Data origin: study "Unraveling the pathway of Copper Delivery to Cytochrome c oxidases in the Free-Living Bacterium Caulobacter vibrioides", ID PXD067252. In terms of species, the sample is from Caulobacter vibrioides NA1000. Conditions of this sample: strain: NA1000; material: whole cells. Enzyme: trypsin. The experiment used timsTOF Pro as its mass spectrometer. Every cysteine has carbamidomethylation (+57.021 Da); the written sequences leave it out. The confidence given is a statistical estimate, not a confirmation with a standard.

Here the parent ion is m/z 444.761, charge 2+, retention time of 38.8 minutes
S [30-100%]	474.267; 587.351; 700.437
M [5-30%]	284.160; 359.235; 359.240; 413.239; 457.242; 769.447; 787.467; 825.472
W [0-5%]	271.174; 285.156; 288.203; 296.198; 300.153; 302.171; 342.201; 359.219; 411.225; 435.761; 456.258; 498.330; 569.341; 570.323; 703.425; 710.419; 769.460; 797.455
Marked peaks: 288.203 is y2 +LR, 359.240 is y3 +A, 474.267 is y4 +D, 587.351 is y5 +L, 700.437 is y6 +L, 787.467 is y7 +S, 302.171 is b3 +TSL, 271.174 is y2-NH3, 456.258 is y4-H2O, 457.242 is y4-NH3, 569.341 is y5-H2O, 570.323 is y5-NH3, 769.460 is y7-H2O, 284.160 is b3-H2O, 300.153 is internal LDA, 342.201 is internal LLD, 413.239 is internal LLDA
Hits: {"TSLLDALR": "99%"}
Matched intensity: 89% | Protein match: Translation initiation factor IF-2 (infB, Q9AC25) | Residues the ladder does not order: L7-R8